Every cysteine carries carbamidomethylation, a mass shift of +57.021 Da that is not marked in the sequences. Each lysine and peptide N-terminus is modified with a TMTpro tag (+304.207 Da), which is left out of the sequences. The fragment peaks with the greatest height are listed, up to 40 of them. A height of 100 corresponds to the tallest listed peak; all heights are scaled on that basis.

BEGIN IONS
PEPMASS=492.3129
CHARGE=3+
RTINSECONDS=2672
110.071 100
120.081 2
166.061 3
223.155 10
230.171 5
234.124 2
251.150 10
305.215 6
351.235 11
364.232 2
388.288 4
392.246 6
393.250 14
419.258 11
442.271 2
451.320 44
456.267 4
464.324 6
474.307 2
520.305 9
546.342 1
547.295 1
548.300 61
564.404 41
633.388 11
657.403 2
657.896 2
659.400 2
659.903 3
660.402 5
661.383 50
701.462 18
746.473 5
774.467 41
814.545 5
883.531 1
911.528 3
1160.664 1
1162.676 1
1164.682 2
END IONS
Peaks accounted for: 451.320: y1 +K | 564.404: y2 +L | 701.462: y3 +H | 351.235: y3++ | 814.545: y4 +L | 419.258: b1 +N | 548.300: b2 +E | 661.383: b3 +I | 774.467: b4 +L | 911.528: b5 +H | 456.267: b5++ | 520.305: a2 | 633.388: a3 | 746.473: a4 | 883.531: a5 | 223.155: LH-CO internal | 251.150: LH internal | 364.232: ILH internal | 110.071: immonium H | 305.215: whole tag
Ranked matches:
- NEILHLK	80%
- NELLHLK	20%
The I/L forms fit the peaks equally well.

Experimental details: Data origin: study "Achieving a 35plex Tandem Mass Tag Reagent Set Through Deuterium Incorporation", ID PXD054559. This one is from Homo sapiens. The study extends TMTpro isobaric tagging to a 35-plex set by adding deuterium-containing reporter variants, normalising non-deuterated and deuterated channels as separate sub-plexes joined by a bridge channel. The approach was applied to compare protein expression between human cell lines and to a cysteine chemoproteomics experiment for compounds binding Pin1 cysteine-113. Experimental condition: material: cells. Protease for the digest: trypsin. Fragmentation method: HCD.